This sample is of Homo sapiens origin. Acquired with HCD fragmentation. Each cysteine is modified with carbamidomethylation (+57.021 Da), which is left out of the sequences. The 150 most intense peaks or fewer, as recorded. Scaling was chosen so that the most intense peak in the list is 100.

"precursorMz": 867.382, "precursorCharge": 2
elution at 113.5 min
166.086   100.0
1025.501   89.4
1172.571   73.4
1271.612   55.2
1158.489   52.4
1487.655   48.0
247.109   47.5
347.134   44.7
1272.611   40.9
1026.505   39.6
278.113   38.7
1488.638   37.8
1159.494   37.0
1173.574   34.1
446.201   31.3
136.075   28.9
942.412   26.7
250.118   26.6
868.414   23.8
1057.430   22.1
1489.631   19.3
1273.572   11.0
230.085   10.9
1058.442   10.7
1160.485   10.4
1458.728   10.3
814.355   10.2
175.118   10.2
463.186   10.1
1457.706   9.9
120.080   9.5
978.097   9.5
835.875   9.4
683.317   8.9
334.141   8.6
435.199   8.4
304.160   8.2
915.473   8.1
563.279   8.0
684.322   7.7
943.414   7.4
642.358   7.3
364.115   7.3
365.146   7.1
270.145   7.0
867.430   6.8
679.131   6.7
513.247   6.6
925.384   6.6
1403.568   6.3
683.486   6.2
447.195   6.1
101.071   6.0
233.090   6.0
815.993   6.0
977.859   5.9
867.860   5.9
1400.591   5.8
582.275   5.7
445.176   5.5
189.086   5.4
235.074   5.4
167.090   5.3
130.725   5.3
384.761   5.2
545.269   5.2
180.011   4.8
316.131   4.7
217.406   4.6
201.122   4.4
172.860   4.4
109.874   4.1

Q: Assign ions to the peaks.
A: 175.118 [y1], 304.160 [y2], 435.199 [y3], 582.275 [y4], 683.317 [y5], 814.355 [y6], 942.412 [y7], 1057.430 [y8], 1158.489 [y9], 1400.591 [y11], 1487.655 [y12], 247.109 [b2], 334.141 [b3], 463.186 [b4], 925.384 [y7-NH3], 270.145 [b3-CH4SO], 316.131 [b3-H2O], 445.176 [b4-H2O], 364.115 [int. M[Oxidation]SE], 101.071 [immonium Q], 120.080 [immonium F], 684.322 [y5 isotope], 943.414 [y7 isotope], 1058.442 [y8 isotope], 1159.494 [y9 isotope]

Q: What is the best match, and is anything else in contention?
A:
- VM[Oxidation]SELTDQMTFMER (99%)

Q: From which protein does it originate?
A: UDP-glucuronosyltransferase 2B7 (UGT2B7, P16662), residues 197 to 210.